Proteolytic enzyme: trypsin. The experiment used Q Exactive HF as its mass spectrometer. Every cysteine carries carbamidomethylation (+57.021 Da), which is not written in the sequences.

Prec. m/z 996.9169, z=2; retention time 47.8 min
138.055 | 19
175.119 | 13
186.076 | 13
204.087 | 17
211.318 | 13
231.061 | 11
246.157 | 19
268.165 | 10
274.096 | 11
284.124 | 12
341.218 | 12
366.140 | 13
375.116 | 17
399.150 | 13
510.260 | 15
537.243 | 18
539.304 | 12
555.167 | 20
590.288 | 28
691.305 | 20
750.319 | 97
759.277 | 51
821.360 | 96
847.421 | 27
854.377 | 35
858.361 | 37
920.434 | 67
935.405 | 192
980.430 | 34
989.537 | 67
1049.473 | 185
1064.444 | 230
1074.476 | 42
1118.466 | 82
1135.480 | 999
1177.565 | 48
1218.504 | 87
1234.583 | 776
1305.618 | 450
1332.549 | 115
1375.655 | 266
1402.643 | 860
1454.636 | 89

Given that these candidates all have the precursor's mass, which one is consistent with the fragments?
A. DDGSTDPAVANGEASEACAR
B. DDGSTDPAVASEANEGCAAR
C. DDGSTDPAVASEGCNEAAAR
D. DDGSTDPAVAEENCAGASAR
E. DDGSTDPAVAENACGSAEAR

The answer is E, DDGSTDPAVAENACGSAEAR. Matched b and y ions per candidate: 9 for A, 9 for B, 9 for C, 10 for D and 12 for E.

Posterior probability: 0.99
Peak identities:
- y1, 175.119
- y2, 246.157
- y6, 590.288
- y7, 750.319
- y8, 821.360
- y9, 935.405
- y10, 1064.444
- y11, 1135.480
- y14, 1402.643
- b2, 231.061
- b4, 375.116
- b8, 759.277
- y11-NH3, 1118.466
- PAV internal, 268.165
- DPA internal, 284.124